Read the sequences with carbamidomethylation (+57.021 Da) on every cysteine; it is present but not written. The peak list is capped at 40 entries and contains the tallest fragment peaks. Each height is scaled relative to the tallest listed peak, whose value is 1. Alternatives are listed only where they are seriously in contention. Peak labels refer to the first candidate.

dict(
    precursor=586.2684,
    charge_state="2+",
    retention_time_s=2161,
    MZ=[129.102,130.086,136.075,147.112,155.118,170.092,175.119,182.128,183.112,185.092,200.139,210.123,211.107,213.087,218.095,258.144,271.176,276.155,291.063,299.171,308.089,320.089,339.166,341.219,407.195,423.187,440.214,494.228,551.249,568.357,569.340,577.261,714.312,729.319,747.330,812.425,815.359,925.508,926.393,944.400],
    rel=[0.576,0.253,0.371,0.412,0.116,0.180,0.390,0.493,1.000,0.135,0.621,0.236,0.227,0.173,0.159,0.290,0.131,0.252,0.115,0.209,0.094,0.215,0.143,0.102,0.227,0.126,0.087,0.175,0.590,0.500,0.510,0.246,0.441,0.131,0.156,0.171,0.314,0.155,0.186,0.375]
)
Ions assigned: 147.11 [y1 +K], 276.16 [y2 +E], 407.20 [y3 +M], 494.23 [y4 +S], 551.25 [y5 +G], 714.31 [y6 +Y], 815.36 [y7 +T], 944.40 [y8 +E], 129.10 [y1-H2O], 130.09 [y1-NH3], 258.14 [y2-H2O], 926.39 [y8-H2O], 210.12 [b2-H2O], 211.11 [b2-NH3], 339.17 [b3-H2O], 440.21 [b4-H2O], 747.33 [b7-H2O], 200.14 [a2], 577.26 [parent-H2O++], 136.08 [imm Y]
First choice: QVETYGSMEK (confidence 99%)
Elemental formula: C49H78N12O19S; Mass error: -0.4 ppm; Explained intensity: 55%; Cleavages seen: 8 of 9; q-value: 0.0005; Peptide ends: one end was not made by the enzyme; Residues the ladder does not order: Q1-V2

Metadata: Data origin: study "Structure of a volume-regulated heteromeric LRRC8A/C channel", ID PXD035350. Species in the dataset: Homo sapiens and Mus musculus. Protein digestion was performed with trypsin. Instrument of acquisition: Orbitrap Exploris 480.